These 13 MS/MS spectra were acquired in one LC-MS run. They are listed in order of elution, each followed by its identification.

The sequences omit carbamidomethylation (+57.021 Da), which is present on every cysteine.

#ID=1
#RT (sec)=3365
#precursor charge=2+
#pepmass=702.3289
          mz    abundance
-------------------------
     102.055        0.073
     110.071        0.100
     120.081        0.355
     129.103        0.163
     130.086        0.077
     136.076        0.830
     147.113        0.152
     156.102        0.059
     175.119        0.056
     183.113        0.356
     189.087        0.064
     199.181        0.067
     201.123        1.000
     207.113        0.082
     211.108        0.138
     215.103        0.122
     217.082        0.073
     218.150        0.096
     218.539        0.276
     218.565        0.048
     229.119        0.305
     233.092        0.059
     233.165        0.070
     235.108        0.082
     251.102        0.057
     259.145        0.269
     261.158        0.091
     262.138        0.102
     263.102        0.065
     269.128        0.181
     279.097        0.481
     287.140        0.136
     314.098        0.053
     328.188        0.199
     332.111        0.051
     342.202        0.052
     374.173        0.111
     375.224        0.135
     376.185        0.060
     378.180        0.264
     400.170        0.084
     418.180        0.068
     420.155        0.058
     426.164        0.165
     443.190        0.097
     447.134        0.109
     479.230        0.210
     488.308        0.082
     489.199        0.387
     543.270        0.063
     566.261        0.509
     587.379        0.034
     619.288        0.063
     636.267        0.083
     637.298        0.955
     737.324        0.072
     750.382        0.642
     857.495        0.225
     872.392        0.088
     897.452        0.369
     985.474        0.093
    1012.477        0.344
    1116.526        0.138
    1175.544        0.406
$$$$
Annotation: y1 +K at 147.113 | y2 +A at 218.150 | y3 +C at 378.180 | y4 +T at 479.230 | y5 +S at 566.261 | y6 +A at 637.298 | y7 +L at 750.382 | y8 +F at 897.452 | y9 +D at 1012.477 | y10 +Y at 1175.544 | b2 +EV at 229.119 | y1-H2O at 129.103 | y1-NH3 at 130.086 | y6-H2O at 619.288 | b2-H2O at 211.108 | b3-H2O at 374.173 | b4-H2O at 489.199 | b5-H2O at 636.267 | a1 at 102.055 | a2 at 201.123 | internal ST at 189.087 | internal FL-CO at 233.165 | internal DF-CO at 235.108 | internal YD-CO at 251.102 | internal FL at 261.158 | internal DF at 263.102 | internal YD at 279.097 | internal DFL at 376.185 | internal ASTC at 420.155 | internal YDF at 426.164 | imm F at 120.081 | imm Y at 136.076
Best candidate: EVYDFLASTCAK
Probability correct: 99%
Monoisotopic mass: 1402.6439 Da; Share of listed intensity explained: 71%; Organism: Drosophila melanogaster; Precursor neutral mass: 1402.643 Da

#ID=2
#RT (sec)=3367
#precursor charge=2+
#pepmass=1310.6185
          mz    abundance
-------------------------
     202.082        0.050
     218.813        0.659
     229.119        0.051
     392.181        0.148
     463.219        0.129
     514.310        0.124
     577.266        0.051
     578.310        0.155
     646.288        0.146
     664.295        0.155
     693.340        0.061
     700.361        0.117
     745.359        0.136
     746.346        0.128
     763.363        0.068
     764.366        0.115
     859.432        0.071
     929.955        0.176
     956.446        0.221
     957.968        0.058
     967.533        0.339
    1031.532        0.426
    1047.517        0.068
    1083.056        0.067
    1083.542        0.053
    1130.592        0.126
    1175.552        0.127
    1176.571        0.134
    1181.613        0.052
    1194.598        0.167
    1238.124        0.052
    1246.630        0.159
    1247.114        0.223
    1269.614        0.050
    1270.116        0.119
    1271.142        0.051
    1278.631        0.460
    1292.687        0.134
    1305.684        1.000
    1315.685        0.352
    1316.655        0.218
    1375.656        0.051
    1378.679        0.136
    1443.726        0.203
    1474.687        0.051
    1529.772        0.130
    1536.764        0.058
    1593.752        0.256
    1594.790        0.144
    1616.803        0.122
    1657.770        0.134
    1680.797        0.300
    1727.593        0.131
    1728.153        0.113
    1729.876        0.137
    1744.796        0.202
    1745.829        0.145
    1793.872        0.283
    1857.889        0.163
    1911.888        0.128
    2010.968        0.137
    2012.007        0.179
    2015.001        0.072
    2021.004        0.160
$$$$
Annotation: y4 at 578.310 | y5 +D at 693.340 | y6 +A at 764.366 | y9 +PGI at 1031.532 | y10 +Y at 1194.598 | y15 at 1657.770 | y16 +S at 1744.796 | y17 +L at 1857.889 | b2 +DL at 229.119 | b3 +Y at 392.181 | b4 +A at 463.219 | b5 +N at 577.266 | b6 +S at 664.295 | b7 +V at 763.363 | y4-CH4SO at 514.310 | y9-CH4SO at 967.533 | y10-CH4SO at 1130.592 | y10-H2O at 1176.571 | y12-CH4SO at 1378.679 | y16-CH4SO at 1680.797 | b6-H2O at 646.288 | b7-H2O at 745.359 | b8-NH3 at 859.432 | precursor-CH4SO²⁺ at 1278.631 | internal SGG at 202.082
Best candidate: DLYANSVLSGGTTM(+15.99)YPGIADRM(+15.99)QK
Probability correct: 99%
Monoisotopic mass: 2619.2309 Da; Share of listed intensity explained: 38%; Organism: Drosophila melanogaster; Precursor neutral mass: 2619.222 Da

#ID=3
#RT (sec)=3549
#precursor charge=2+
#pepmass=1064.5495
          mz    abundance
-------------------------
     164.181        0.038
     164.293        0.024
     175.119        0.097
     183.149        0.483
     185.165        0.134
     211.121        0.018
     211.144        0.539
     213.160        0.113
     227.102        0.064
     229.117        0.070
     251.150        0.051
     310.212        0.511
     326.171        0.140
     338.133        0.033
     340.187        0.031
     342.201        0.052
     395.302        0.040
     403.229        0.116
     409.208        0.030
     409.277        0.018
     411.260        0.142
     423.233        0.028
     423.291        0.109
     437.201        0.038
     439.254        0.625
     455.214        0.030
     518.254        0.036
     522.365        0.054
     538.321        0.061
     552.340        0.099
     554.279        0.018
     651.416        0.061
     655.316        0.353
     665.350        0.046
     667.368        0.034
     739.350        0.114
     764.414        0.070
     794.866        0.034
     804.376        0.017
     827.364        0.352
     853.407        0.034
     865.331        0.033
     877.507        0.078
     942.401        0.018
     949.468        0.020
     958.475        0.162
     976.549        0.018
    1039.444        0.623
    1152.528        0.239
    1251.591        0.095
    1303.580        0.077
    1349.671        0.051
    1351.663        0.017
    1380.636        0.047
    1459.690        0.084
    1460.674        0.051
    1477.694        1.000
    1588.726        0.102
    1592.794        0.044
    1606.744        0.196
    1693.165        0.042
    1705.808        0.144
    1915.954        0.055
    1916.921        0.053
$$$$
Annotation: y1 +R at 175.119 | y3 +LD at 403.229 | y4 +D at 518.254 | y5 +H at 655.316 | y7 +GD at 827.364 | y8 +D at 942.401 | y9 +P at 1039.444 | y10 +L at 1152.528 | y11 +V at 1251.591 | y12 +E at 1380.636 | y13 +P at 1477.694 | y13²⁺ at 739.350 | y14 +E at 1606.744 | y15 +V at 1705.808 | y15²⁺ at 853.407 | y17 +PI at 1915.954 | y17²⁺ at 958.475 | b2 +IV at 213.160 | b3 +P at 310.212 | b4 +I at 423.291 | b5 +V at 522.365 | b6 +E at 651.416 | b8 +PE at 877.507 | y13-H2O at 1459.690 | y13-NH3 at 1460.674 | y14-H2O at 1588.726 | y14-H2O²⁺ at 794.866 | y17-H2O²⁺ at 949.468 | a2 at 185.165 | a4 at 395.302 | internal PI-CO at 183.149 | internal PI at 211.144 | internal EP at 227.102 | internal VE at 229.117 | internal VEP at 326.171 | internal IVE at 342.201 | internal PIVE at 439.254 | internal VEPE at 455.214 | internal PIVEPE at 665.350
Best candidate: IVPIVEPEVLPDGDHDLDR
Probability correct: 99%
Monoisotopic mass: 2127.0848 Da; Share of listed intensity explained: 87%; Precursor neutral mass: 2127.084 Da

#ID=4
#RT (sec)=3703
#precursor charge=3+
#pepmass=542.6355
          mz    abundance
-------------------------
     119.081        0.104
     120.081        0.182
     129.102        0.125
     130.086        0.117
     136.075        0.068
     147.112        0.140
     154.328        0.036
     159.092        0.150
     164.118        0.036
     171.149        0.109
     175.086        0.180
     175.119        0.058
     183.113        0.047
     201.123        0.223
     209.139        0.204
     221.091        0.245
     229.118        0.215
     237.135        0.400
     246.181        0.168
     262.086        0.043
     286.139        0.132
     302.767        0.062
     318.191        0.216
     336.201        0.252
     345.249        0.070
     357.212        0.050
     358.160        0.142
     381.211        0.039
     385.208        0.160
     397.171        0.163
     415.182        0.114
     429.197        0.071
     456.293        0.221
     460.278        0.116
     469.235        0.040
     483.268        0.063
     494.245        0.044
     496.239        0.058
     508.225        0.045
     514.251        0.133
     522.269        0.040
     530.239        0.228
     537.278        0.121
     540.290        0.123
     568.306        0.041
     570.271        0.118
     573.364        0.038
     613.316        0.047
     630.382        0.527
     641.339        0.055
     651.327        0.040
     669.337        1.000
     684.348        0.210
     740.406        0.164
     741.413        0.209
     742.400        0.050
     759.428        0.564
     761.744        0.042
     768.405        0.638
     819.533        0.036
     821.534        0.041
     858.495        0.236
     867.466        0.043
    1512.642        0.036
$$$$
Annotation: y1 +K at 147.112 | y2 +V at 246.181 | y3 +V at 345.249 | y4 +D at 460.278 | y5 +L at 573.364 | y6 +G at 630.382 | y7 +E at 759.428 | y8 +V at 858.495 | b2 +HV at 237.135 | b3 +V at 336.201 | b4 +F at 483.268 | b5 +G at 540.290 | b6 +E at 669.337 | b7 +V at 768.405 | b8 +V at 867.466 | b12²⁺ at 641.339 | b14²⁺ +VV at 740.406 | y1-H2O at 129.102 | y1-NH3 at 130.086 | y7-H2O at 741.413 | y7-NH3 at 742.400 | b3-H2O at 318.191 | b6-H2O at 651.327 | a2 at 209.139 | internal EV-CO at 201.123 | internal EV at 229.118 | internal GEV at 286.139 | internal GEVV at 385.208 | internal EGLD at 415.182 | imm F at 120.081
Best candidate: HVVFGEVVEGLDVVK
Probability correct: 99%
Monoisotopic mass: 1624.8825 Da; Share of listed intensity explained: 68%; Precursor neutral mass: 1624.885 Da

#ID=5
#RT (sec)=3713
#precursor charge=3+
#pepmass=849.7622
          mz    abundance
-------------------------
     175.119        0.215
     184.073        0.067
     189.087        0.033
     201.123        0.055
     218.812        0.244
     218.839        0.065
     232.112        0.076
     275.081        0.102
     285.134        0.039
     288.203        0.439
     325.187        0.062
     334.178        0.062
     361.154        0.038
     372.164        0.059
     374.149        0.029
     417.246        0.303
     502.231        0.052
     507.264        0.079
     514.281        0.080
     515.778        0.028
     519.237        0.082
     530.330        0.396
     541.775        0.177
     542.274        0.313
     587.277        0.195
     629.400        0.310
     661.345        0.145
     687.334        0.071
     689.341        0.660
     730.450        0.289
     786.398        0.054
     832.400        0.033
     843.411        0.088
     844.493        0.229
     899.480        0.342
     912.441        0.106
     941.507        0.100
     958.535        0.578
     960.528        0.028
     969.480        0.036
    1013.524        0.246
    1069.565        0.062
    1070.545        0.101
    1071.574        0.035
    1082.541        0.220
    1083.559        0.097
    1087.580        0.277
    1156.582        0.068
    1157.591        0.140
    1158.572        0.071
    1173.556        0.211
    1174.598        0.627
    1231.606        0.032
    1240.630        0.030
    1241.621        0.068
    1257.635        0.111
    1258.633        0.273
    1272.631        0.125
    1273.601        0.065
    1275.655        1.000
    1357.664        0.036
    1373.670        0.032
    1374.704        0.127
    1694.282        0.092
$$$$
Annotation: y1 +R at 175.119 | y2 +I at 288.203 | y3 +E at 417.246 | y4 +I at 530.330 | y5 +V at 629.400 | y6 +T at 730.450 | y7 +N at 844.493 | y8 +N at 958.535 | y9 +E at 1087.580 | y10 +S at 1174.598 | y11 +T at 1275.655 | b3 +AVY at 334.178 | b5 +AH at 542.274 | b6 +F at 689.341 | b7 +P at 786.398 | b8 +I at 899.480 | b9 +N at 1013.524 | b9²⁺ at 507.264 | b10 +C at 1173.556 | b10²⁺ at 587.277 | b11 +V at 1272.631 | b12 +T at 1373.670 | b12²⁺ at 687.334 | y8-NH3 at 941.507 | y9-H2O at 1069.565 | y9-NH3 at 1070.545 | y10-NH3 at 1157.591 | y11-H2O at 1257.635 | y11-NH3 at 1258.633 | a5 at 514.281 | a6 at 661.345 | internal TS at 189.087 | internal VT at 201.123 | internal NC at 275.081 | internal HF at 285.134 | internal PIN at 325.187 | internal CVT at 361.154 | internal NCV at 374.149 | internal YAHF at 519.237
Best candidate: AVYAHFPINCVTSENNTVIEIR
Probability correct: 99%
Monoisotopic mass: 2546.2588 Da; Share of listed intensity explained: 81%; Organism: Drosophila melanogaster; Precursor neutral mass: 2546.265 Da

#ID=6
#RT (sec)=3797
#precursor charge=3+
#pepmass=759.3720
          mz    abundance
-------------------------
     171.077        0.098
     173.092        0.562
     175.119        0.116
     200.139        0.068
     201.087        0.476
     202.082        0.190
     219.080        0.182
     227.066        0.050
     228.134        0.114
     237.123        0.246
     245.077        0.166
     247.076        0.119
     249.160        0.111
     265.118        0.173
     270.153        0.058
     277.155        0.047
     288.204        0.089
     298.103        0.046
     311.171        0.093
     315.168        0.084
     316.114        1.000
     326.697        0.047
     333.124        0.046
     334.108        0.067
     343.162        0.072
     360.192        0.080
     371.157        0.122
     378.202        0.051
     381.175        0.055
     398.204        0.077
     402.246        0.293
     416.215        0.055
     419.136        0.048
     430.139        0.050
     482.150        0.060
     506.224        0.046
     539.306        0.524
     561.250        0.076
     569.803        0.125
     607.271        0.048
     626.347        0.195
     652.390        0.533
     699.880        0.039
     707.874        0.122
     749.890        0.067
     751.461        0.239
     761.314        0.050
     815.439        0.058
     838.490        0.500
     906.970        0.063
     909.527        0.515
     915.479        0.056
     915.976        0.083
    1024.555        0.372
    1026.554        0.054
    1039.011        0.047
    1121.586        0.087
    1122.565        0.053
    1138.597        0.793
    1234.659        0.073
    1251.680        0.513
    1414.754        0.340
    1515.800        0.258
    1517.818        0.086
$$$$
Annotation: y1 +R at 175.119 | y2 +L at 288.204 | y3 +N at 402.246 | y4 +H at 539.306 | y4²⁺ at 270.153 | y5 +L at 652.390 | y5²⁺ at 326.697 | y6 +V at 751.461 | y7 +S at 838.490 | y8 +A at 909.527 | y9 +D at 1024.555 | y10 +N at 1138.597 | y10²⁺ at 569.803 | y11 +L at 1251.680 | y11²⁺ at 626.347 | y12 +Y at 1414.754 | y12²⁺ at 707.874 | y13 +T at 1515.800 | y16²⁺ +SNL at 915.479 | b2 +AE at 201.087 | b3 +D at 316.114 | b7 at 761.314 | y11-NH3 at 1234.659 | y13-NH3²⁺ at 749.890 | y16-NH3²⁺ at 906.970 | b3-H2O at 298.103 | a2 at 173.092 | internal NL-CO at 200.139 | internal SN at 202.082 | internal MS at 219.080 | internal ED-H2O at 227.066 | internal NL at 228.134 | internal TY-CO at 237.123 | internal ED at 245.077 | internal DM at 247.076 | internal YL-CO at 249.160 | internal TY at 265.118 | internal YL at 277.155 | internal SNL at 315.168 | internal MSN at 333.124 | internal DMS at 334.108 | internal LND at 343.162 | internal LTY-H2O at 360.192 | internal LTY at 378.202 | internal SNLT at 416.215 | internal YLND at 506.224 | y16²⁺ iso1 at 915.976
Best candidate: AEDMSNLTYLNDASVLHNLR
Probability correct: 99%
Monoisotopic mass: 2275.0903 Da; Share of listed intensity explained: 90%; Precursor neutral mass: 2275.094 Da

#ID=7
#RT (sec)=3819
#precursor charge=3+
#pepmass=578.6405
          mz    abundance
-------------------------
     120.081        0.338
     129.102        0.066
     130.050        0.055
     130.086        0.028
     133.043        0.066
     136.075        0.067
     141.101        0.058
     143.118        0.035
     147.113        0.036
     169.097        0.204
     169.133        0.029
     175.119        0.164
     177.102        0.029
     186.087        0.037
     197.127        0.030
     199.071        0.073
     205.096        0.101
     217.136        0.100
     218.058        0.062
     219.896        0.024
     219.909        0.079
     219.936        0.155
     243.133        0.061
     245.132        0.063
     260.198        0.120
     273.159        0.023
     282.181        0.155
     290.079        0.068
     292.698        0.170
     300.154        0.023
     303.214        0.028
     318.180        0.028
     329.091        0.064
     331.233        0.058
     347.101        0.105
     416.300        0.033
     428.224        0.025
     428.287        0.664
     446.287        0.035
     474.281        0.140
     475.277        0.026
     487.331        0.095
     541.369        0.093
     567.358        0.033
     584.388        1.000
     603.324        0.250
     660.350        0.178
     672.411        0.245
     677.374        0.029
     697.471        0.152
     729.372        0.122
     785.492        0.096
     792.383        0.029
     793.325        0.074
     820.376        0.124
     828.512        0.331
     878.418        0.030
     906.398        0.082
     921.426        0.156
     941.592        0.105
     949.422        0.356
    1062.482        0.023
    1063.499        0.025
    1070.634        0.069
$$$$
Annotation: y1 +K at 147.113 | y2 +L at 260.198 | y3 +A at 331.233 | y4 +P at 428.287 | y5 +I at 541.369 | y6 +M at 672.411 | y7 +I at 785.492 | b4 at 474.281 | b5 +E at 603.324 | b6 +G at 660.350 | b7 +C at 820.376 | b8 +E at 949.422 | y1-H2O at 129.102 | y1-NH3 at 130.086 | a4 at 446.287 | a7 at 792.383 | a8 at 921.426 | internal IPA at 282.181 | internal GLE at 300.154 | internal FGL at 318.180 | internal EGC-H2O at 329.091 | internal EGC at 347.101 | imm F at 120.081 | imm C(cam) at 133.043
Best candidate: RFGLEGCEIMIPALK
Probability correct: 99%
Monoisotopic mass: 1732.9004 Da; Share of listed intensity explained: 47%; Organism: Drosophila melanogaster; Precursor neutral mass: 1732.900 Da

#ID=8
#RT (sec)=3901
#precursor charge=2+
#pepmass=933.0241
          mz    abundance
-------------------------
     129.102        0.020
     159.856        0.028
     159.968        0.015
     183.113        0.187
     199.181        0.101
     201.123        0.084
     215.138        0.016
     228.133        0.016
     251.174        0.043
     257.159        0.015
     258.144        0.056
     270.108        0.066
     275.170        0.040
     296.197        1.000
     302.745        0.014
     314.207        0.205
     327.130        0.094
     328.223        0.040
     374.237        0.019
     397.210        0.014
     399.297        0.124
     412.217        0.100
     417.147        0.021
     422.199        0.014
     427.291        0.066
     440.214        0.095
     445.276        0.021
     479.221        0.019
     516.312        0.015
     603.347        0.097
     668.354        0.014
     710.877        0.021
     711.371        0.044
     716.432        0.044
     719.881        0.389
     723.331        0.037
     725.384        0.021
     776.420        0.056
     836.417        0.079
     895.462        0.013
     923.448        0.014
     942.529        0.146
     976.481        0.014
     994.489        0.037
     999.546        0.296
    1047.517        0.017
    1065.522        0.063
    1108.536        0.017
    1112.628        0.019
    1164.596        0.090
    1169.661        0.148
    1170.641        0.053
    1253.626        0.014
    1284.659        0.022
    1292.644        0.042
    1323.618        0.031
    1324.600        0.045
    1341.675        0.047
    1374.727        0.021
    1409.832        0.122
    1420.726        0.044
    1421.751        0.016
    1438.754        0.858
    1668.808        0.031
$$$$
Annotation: y2 +QK at 275.170 | y3 +V at 374.237 | y4 +A at 445.276 | y5 +A at 516.312 | y6 +S at 603.347 | y7 +I at 716.432 | y9 +PE at 942.529 | y10 +G at 999.546 | y11 +I at 1112.628 | y12 +G at 1169.661 | y15 +PGD at 1438.754 | y15²⁺ at 719.881 | y16²⁺ +I at 776.420 | b2 +VT at 201.123 | b3 +L at 314.207 | b4 +I at 427.291 | y1-H2O at 129.102 | y2-H2O at 257.159 | y2-NH3 at 258.144 | y15-H2O at 1420.726 | y15-H2O²⁺ at 710.877 | y15-NH3²⁺ at 711.371 | b2-H2O at 183.113 | b3-H2O at 296.197 | a4 at 399.297 | internal TL at 215.138 | internal VQ at 228.133 | internal PGD at 270.108 | internal PGDG at 327.130 | internal TLI at 328.223 | internal IGPE at 397.210 | internal PGDGI at 440.214
Best candidate: VTLIPGDGIGPEISAAVQK
Probability correct: 99%
Monoisotopic mass: 1864.0306 Da; Share of listed intensity explained: 78%; Organism: Drosophila melanogaster; Precursor neutral mass: 1864.034 Da

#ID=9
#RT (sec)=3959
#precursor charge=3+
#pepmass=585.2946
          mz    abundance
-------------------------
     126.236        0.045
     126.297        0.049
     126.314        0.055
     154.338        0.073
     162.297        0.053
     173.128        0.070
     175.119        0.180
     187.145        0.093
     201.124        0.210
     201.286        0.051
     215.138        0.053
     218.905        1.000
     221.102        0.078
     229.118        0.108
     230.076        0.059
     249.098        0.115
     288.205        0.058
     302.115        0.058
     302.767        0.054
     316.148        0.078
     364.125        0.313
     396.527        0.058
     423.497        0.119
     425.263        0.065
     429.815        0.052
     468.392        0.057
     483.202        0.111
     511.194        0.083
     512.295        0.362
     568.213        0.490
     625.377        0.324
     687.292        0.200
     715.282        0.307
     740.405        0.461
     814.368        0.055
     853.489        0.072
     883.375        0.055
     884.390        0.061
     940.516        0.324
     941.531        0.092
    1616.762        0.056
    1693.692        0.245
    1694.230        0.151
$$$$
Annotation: y1 +R at 175.119 | y2 +I at 288.205 | y3 +H at 425.263 | y4 +S at 512.295 | y5 +I at 625.377 | y6 +D at 740.405 | y7 +L at 853.489 | y8 +S at 940.516 | b2 +(-17.03)-QH at 249.098 | b3 +D at 364.125 | b4 +F at 511.194 | b5 +G at 568.213 | b6 +F at 715.282 | b8-H2O at 883.375 | a2 at 221.102 | a4 at 483.202 | a6 at 687.292 | internal SL-CO at 173.128 | internal SL at 201.124 | internal LD at 229.118 | internal SLD at 316.148
Best candidate: (-17.03)-QHDFGFVSLDISHIR
Probability correct: 99%
Monoisotopic mass: 1752.8584 Da; Share of listed intensity explained: 61%; Organism: Drosophila melanogaster; Precursor neutral mass: 1752.862 Da

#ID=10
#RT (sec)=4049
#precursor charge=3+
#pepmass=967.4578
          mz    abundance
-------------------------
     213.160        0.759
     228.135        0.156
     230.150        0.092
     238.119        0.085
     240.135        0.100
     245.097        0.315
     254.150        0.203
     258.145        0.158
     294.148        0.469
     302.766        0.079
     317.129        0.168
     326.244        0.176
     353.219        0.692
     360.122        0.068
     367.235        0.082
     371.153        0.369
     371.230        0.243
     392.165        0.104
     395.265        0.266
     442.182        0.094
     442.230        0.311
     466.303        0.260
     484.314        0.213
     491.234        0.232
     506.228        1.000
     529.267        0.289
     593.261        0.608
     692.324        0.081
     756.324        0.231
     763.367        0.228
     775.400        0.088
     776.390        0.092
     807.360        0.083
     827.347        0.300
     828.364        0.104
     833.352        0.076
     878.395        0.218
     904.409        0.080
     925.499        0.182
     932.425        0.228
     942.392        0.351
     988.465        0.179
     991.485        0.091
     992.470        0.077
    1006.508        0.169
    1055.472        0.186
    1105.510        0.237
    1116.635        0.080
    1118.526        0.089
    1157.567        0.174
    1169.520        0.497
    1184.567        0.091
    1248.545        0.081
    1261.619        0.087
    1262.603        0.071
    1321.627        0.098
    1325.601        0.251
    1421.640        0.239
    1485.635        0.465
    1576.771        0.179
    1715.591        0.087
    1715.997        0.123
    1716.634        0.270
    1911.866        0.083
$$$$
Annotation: y2 +M(+15.99)K at 294.148 | y4 +PD at 506.228 | y5 +S at 593.261 | y6 +Y at 756.324 | y8 +DA at 942.392 | y9 +L at 1055.472 | y10 +N at 1169.520 | y12 +GV at 1325.601 | y13 +C at 1485.635 | b2 +VI at 213.160 | b3 +I at 326.244 | b5 +SA at 484.314 | b10 at 925.499 | y2-CH4SO at 230.150 | y4-CH4SO at 442.230 | y6-CH4SO at 692.324 | y7-CH4SO at 763.367 | y8-CH4SO at 878.395 | y10-CH4SO at 1105.510 | y13-CH4SO at 1421.640 | y17-CH4SO at 1911.866 | b4-H2O at 395.265 | b5-H2O at 466.303 | internal NL at 228.135 | internal PM(+15.99) at 245.097 | internal VCG at 317.129 | internal PDM(+15.99) at 360.122 | internal PM(+15.99)F at 392.165 | internal PM(+15.99)FV at 491.234
Best candidate: VIISAPSADAPM(+15.99)FVCGVNLDAYSPDM(+15.99)K
Probability correct: 99%
Monoisotopic mass: 2899.3442 Da; Share of listed intensity explained: 61%; Organism: Drosophila melanogaster; Precursor neutral mass: 2899.352 Da

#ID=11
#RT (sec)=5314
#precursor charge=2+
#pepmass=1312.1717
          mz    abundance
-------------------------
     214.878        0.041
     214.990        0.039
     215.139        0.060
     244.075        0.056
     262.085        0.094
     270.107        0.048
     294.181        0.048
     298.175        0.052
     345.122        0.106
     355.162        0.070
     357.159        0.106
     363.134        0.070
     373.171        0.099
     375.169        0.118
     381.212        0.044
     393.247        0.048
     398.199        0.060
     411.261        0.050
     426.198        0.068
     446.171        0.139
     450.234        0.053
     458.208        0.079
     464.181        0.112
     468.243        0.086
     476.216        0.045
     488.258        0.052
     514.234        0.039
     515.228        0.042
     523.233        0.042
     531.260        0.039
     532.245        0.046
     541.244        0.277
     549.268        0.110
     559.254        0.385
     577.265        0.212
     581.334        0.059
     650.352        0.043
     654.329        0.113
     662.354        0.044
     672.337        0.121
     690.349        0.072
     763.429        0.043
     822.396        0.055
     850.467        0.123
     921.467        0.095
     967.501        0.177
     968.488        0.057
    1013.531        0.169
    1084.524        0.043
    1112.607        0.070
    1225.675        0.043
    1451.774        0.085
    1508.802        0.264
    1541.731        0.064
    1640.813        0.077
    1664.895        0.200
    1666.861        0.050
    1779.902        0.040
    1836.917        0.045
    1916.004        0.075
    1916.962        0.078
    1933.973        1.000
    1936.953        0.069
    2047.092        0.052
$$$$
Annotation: y2 +FK at 294.181 | y3 +V at 393.247 | y5 +QE at 650.352 | y6 +L at 763.429 | y7 +S at 850.467 | y8 +Y at 1013.531 | y9 +V at 1112.607 | y10 +L at 1225.675 | y12 +PE at 1451.774 | y13 +G at 1508.802 | y15 +GV at 1664.895 | y16 +D at 1779.902 | y17 +G at 1836.917 | y18 +P at 1933.973 | y18²⁺ at 967.501 | y19 +I at 2047.092 | b3 +TTC at 363.134 | b4 +T at 464.181 | b5 +L at 577.265 | b6 +I at 690.349 | y18-H2O at 1916.004 | y18-NH3 at 1916.962 | b3-H2O at 345.122 | b4-H2O at 446.171 | b5-H2O at 559.254 | b6-H2O at 672.337 | a5 at 549.268 | a6 at 662.354 | internal TL at 215.139 | internal TC-H2O at 244.075 | internal TC at 262.085 | internal PGD at 270.107 | internal CTL-H2O at 357.159 | internal CTL at 375.169 | internal PGDGV at 426.198 | internal TCTL at 476.216
Best candidate: TTCTLIPGDGVGPELVYSLQEVFK
Probability correct: 98%
Monoisotopic mass: 2622.3251 Da; Share of listed intensity explained: 71%; Organism: Drosophila melanogaster; Precursor neutral mass: 2622.329 Da

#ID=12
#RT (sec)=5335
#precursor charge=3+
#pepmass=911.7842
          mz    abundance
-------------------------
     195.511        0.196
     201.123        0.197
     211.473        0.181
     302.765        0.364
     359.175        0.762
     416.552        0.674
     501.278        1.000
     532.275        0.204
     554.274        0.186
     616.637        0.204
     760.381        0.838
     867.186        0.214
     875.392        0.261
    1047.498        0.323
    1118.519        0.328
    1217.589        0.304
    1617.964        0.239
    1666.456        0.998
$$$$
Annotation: y4 at 501.278 | y7 +GAM at 760.381 | y8 +D at 875.392 | y10 +AT at 1047.498 | y11 +A at 1118.519 | y12 +V at 1217.589 | b3 +NMI at 359.175
Best candidate: NMITGTAQMDGAILVVAATDGAMPQTR
Probability correct: 90%
Monoisotopic mass: 2732.3296 Da; Share of listed intensity explained: 51%; Precursor neutral mass: 2732.331 Da

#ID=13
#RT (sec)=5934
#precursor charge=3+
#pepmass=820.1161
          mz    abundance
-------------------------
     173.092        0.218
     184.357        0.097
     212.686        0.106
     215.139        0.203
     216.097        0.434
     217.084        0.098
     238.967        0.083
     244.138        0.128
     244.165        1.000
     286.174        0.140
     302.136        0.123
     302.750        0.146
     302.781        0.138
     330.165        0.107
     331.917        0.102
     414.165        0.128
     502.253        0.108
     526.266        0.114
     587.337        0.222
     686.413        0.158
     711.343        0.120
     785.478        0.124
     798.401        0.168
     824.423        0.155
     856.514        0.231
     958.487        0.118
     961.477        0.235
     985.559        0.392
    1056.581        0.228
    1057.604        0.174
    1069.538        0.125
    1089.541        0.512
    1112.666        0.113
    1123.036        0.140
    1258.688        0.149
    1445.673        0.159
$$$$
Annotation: y2 +PK at 244.165 | y5 +TEI at 587.337 | y6 +V at 686.413 | y7 +V at 785.478 | y8 +A at 856.514 | y9 +E at 985.559 | y10 +A at 1056.581 | y12 +TT at 1258.688 | b2 +TA at 173.092 | b3 +I at 286.174 | b5 +TD at 502.253 | b9-H2O at 798.401 | b12-H2O at 1069.538 | internal IT at 215.139 | internal ASG at 216.097 | internal TD at 217.084 | internal TAE at 302.136 | internal ITD at 330.165
Best candidate: TAITDASGVASLLTTAEAVVTEIPK
Probability correct: 90%
Monoisotopic mass: 2457.3214 Da; Share of listed intensity explained: 60%; Organism: Drosophila melanogaster; Precursor neutral mass: 2457.326 Da

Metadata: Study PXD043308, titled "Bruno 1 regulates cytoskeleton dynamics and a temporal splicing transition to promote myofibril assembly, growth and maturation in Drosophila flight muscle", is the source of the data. Taxon: Drosophila melanogaster. Experimental condition: material: flight muscle. Enzymatic digestion was performed using trypsin. The measurements used Q Exactive HF as the mass spectrometer and HCD for fragmentation.